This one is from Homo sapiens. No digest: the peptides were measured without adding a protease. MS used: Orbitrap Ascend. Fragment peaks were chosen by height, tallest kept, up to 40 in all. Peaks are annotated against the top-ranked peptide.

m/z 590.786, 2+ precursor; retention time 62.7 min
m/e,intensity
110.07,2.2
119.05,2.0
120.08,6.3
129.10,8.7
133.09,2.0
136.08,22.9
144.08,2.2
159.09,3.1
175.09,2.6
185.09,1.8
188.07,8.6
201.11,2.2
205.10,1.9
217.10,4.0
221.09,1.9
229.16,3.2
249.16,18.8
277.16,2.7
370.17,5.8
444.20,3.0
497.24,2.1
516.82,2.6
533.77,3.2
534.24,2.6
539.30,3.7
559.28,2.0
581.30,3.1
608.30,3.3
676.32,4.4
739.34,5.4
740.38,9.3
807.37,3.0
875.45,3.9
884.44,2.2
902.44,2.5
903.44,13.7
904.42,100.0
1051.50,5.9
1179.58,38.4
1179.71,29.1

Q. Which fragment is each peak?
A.
110.07,H immonium
120.08,F immonium
136.08,Y immonium
249.16,a(2)
277.16,b(2)
444.20,y(7)-NH3 2+
534.24,y(8) 2+
608.30,int(PMKNH)
676.32,y(5)
807.37,y(6)
884.44,b(7)
904.42,y(7)

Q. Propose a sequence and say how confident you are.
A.
1. IYPMKNHMF [99%]